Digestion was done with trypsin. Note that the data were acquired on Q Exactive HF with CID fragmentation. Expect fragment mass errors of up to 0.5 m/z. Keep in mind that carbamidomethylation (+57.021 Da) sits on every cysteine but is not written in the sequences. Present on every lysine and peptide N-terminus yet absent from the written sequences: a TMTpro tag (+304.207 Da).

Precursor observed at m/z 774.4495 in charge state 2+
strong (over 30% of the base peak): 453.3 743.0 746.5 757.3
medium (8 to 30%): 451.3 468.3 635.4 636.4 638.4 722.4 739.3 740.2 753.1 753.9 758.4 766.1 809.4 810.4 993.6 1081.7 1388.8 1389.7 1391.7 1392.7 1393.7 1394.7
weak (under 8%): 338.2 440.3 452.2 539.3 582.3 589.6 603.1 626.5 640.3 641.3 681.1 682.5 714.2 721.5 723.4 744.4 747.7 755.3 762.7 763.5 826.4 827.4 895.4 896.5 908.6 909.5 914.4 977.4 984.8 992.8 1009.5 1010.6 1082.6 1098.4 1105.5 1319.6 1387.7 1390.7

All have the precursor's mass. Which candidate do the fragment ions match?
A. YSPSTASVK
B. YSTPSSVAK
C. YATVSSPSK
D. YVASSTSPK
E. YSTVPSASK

Selected: C, YATVSSPSK. The b and y ions that match come to 6 for A, 4 for B, 12 for C, 4 for D and 5 for E.

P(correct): 0.99
Fragment matches: 440.3: a1 | 451.3: y1 | 452.2: y1 13C | 468.3: b1 | 539.3: b2 | 635.4: y3 | 636.4: y3 13C | 640.3: b3 | 721.5: b4-H2O | 722.4: y4 | 723.4: y4 13C | 739.3: b4 | 809.4: y5 | 826.4: b5 | 896.5: b6-NH3 | 908.6: y6 | 993.6: b7-NH3 | 1009.5: y7 | 1010.6: b7